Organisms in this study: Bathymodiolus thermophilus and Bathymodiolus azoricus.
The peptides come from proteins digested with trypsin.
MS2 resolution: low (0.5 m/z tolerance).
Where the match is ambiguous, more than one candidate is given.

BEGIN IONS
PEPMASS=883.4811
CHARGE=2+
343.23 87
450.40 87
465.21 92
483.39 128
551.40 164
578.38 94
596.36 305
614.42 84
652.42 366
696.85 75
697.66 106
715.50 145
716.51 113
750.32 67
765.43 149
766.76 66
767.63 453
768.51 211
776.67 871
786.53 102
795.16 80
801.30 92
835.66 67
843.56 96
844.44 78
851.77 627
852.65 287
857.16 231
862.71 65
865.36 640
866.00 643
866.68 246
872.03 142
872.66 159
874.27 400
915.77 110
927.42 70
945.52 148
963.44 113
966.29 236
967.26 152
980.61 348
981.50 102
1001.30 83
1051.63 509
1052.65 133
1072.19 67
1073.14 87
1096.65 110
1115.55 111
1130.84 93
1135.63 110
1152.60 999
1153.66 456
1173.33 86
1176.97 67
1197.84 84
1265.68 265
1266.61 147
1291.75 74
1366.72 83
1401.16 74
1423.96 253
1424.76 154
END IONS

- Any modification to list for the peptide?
  Negative.

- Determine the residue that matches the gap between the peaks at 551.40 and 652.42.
  Gap of 101.02 observed, consistent with residue mass 101.05 for threonine (T).

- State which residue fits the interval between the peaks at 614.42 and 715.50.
  The two peaks differ by 101.08; this matches threonine (T), residue mass 101.05.

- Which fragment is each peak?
  343.23: b(3), 450.40: y(4), 483.39: b(5)-H2O, 551.40: y(5), 596.36: b(6)-H2O, 614.42: b(6), 652.42: y(6), 715.50: b(7), 765.43: y(7), 767.63: y(15)-H2O++, 776.67: y(15)++, 786.53: b(8), 866.68: y(8), 874.27: precursor-H2O++, 980.61: y(9), 981.50: y(9) isotope, 1051.63: y(10), 1052.65: y(10) isotope, 1096.65: b(11)-H2O, 1135.63: y(11)-NH3, 1152.60: y(11), 1153.66: y(11) isotope, 1197.84: b(12)-H2O, 1265.68: y(12), 1266.61: y(12) isotope, 1366.72: y(13), 1423.96: y(14)

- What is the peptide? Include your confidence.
  #1 TIQGTITANTLTTTTTK (0.99)